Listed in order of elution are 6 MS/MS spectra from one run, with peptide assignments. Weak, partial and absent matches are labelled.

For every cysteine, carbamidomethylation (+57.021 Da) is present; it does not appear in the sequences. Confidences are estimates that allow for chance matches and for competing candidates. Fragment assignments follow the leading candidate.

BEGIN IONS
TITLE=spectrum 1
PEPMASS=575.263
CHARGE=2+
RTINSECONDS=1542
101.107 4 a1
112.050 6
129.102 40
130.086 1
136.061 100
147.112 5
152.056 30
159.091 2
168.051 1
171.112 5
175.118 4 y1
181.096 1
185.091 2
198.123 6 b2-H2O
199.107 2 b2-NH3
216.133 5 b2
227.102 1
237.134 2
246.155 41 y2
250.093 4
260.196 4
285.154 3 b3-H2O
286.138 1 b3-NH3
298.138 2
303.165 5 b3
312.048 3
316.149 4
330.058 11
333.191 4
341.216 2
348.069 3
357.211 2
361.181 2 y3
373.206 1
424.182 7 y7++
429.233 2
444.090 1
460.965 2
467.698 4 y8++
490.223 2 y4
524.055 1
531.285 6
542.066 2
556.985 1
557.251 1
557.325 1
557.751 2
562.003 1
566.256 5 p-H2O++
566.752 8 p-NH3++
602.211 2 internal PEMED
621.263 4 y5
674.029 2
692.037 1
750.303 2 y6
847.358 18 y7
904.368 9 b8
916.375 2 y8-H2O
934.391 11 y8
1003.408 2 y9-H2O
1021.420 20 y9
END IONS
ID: KSSPEMEDAR
Match probability: 99%
Bonds covered: 9 of 9

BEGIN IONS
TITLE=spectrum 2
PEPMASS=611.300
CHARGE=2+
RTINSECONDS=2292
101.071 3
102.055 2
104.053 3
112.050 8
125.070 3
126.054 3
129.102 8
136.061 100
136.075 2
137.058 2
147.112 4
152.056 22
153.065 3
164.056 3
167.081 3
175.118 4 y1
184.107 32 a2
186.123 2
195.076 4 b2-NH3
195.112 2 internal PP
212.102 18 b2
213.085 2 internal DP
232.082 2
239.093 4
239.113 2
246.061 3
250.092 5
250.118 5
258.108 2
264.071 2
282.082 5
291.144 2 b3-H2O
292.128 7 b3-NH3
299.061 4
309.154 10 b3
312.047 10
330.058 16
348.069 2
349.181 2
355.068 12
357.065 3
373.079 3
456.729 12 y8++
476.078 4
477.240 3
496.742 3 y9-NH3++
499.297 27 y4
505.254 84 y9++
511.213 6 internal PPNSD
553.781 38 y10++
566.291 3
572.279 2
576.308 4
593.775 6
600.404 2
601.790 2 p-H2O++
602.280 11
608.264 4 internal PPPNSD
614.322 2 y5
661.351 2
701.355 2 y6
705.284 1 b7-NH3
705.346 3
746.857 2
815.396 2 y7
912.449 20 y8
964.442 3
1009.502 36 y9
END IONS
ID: NPPPNSDPNLR isolated at M+1
Match probability: 90%
Bonds covered: 8 of 10

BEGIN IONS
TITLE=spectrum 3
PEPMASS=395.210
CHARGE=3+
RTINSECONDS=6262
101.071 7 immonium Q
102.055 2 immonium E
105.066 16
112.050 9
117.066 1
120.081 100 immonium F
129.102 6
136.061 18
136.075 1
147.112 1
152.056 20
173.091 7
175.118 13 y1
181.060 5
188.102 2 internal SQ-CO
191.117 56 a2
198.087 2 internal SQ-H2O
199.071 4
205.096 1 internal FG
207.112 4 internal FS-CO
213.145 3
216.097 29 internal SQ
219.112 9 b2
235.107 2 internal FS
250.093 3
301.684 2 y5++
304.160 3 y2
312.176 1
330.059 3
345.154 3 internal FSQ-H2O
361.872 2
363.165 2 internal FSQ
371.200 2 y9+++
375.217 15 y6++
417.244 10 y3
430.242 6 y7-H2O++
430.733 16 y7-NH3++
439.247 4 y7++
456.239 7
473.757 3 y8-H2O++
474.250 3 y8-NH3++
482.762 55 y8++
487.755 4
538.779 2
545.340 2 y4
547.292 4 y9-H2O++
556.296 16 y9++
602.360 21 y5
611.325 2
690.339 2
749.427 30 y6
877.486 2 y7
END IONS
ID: AFSQFGKLER isolated at M+1
Match probability: 90%
Bonds covered: 9 of 9

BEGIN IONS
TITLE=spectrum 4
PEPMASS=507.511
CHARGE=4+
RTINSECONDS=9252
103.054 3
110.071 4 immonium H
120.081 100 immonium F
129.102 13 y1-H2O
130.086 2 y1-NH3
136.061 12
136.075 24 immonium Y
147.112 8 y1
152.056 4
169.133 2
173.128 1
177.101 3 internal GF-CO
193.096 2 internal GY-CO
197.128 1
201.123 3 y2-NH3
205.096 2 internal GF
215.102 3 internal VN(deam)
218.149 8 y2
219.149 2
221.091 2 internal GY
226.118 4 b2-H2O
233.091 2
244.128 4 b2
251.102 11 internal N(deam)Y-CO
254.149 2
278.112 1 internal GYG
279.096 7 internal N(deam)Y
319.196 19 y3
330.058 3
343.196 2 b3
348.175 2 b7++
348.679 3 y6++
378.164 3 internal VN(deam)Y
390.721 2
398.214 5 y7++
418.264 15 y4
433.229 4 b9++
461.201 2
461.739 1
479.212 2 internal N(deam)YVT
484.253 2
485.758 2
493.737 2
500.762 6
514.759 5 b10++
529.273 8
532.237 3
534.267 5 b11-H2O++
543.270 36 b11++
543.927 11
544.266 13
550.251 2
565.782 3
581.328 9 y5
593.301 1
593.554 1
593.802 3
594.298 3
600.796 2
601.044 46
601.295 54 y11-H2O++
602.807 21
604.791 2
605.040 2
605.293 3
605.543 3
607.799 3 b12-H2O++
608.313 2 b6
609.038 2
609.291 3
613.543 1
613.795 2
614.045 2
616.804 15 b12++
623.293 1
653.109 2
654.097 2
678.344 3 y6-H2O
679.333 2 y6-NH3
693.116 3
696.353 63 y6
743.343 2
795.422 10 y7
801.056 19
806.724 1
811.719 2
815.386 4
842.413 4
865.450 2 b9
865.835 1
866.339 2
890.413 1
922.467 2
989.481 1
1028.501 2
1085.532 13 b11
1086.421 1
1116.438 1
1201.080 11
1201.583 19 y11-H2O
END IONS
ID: DKVAGHSLGYGFVN(deam)YVTAK
Match probability: 99%
Bonds covered: 14 of 18

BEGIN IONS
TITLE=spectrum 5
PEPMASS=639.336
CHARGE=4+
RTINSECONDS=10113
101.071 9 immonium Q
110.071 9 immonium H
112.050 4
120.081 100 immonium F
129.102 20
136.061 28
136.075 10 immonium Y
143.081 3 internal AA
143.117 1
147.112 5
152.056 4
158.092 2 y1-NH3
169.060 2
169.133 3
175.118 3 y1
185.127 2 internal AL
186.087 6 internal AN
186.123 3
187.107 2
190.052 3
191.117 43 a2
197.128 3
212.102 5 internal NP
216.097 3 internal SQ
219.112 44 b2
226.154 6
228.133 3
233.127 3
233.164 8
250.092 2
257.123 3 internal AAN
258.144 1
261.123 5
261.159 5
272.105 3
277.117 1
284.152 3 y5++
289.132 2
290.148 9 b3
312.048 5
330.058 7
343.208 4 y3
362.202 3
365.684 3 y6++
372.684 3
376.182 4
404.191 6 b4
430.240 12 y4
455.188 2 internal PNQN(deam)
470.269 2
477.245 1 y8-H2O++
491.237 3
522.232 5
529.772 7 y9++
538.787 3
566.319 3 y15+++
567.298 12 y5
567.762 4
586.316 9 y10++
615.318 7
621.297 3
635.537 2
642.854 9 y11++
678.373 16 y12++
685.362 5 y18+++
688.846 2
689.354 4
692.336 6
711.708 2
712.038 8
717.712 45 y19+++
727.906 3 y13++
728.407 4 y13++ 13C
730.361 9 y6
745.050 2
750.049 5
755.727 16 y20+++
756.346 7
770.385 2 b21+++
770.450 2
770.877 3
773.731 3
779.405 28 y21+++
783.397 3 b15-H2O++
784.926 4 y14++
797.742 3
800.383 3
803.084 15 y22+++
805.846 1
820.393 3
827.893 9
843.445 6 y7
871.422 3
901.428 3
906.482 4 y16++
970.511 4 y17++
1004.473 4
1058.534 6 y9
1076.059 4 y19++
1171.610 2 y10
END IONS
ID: FAANPNQN(deam)KNVALLSQLYHSPAR
Match probability: 65%
Other contenders: FAANPNQ(deam)NKNVALLSQLYHSPAR (prob. 15%); FAANPN(deam)QNKNVALLSQLYHSPAR (prob. 5%); FAANPNQNKN(deam)VALLSQLYHSPAR (prob. 5%)

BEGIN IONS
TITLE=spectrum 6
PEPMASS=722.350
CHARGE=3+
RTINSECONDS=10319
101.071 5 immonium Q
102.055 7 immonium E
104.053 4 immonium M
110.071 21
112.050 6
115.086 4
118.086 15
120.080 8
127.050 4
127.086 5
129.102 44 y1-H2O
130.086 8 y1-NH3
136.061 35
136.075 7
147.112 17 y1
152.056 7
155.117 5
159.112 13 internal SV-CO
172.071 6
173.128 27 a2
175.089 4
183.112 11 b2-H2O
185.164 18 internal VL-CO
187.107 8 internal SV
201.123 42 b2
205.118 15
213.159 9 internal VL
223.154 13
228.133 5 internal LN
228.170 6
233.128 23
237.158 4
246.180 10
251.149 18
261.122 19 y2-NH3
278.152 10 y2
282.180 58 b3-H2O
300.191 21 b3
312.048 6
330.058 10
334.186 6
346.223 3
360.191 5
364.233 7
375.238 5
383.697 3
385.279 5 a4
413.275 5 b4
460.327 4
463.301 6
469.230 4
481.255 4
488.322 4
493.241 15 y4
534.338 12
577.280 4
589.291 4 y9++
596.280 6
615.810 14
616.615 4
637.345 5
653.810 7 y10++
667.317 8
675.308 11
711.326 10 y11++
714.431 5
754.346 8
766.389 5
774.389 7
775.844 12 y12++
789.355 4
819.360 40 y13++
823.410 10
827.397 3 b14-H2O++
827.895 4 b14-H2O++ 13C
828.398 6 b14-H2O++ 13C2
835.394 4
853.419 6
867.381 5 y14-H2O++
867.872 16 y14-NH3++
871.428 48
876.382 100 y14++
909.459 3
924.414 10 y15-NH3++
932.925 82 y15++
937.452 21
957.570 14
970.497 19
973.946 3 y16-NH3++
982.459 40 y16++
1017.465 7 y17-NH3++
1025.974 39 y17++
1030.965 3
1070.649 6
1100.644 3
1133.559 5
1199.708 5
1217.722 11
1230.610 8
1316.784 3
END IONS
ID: LSVLNSEDELNRWDSQMK isolated at M+1
Match probability: 90%
Bonds covered: 12 of 17

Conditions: The sample material stems from Homo sapiens. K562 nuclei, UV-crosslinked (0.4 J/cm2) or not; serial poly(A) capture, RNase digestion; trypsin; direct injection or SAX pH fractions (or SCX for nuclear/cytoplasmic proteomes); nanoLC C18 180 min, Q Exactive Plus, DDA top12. Sample conditions: strain: K562; material: nuclei; treatment: UV crosslinking; dose: 0.4 J/cm2 UVC; extract: serial poly(A) RNA interactome capture; method: nanoLC-MS/MS Q Exactive Plus, data-dependent; fraction: unfractionated. The proteins were cleaved with trypsin. The peptide ions were fragmented by HCD.